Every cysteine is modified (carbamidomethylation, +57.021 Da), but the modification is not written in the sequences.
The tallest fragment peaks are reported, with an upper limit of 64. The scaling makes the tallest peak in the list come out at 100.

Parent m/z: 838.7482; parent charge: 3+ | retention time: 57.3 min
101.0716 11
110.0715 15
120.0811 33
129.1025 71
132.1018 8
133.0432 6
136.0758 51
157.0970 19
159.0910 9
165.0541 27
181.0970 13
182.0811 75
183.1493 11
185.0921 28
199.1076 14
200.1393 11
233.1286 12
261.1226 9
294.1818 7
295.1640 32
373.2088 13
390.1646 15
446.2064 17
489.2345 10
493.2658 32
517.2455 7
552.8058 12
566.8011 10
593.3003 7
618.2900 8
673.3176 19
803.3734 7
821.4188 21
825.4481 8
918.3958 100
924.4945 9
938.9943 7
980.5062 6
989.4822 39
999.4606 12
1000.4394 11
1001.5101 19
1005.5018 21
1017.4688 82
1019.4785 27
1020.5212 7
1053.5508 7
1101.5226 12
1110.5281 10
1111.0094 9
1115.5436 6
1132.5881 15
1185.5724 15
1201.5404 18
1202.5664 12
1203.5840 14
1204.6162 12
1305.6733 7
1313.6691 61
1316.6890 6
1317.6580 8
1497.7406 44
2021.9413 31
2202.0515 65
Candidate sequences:
1. AKMDATANDVPSPYEVKGFPTIY: almost certain
Chemical formula: C114H172N26O36S; Error: +3.2 ppm; Explained intensity: 65%; Protein match: Protein disulfide-isomerase A3 (Pdia3, P27773); Organism: Mus musculus
What each peak is:
918.3958 → b(9)
1017.4688 → b(10)
182.0811 → y(1)
2202.0515 → b(21)-H2O
1313.6691 → y(11)
136.0758 → Imm-Y
1497.7406 → y(13)
120.0811 → Imm-F
295.1640 → y(2)
493.2658 → y(4)
2021.9413 → b(19)
185.0921 → internal-PS
673.3176 → internal-PSPYEV
157.0970 → internal-PS-CO
1201.5404 → b(12)
446.2064 → b(4)
390.1646 → internal-PYE
199.1076 → internal-PT
181.0970 → internal-PT-H2O
1101.5226 → b(21)-H2O++
233.1286 → internal-PY-CO
999.4606 → b(10)-H2O
1000.4394 → b(10)-NH3
200.1393 → b(2)
1110.5281 → b(21)++
489.2345 → internal-PYEV
261.1226 → internal-PY
618.2900 → b(6)
825.4481 → y(7)
517.2455 → b(5)
1053.5508 → y(9)
803.3734 → b(8)

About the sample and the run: The sample under study is from Mus musculus. The experiment did not involve protease digestion of the sample. Measurements were performed with Q Exactive as the instrument.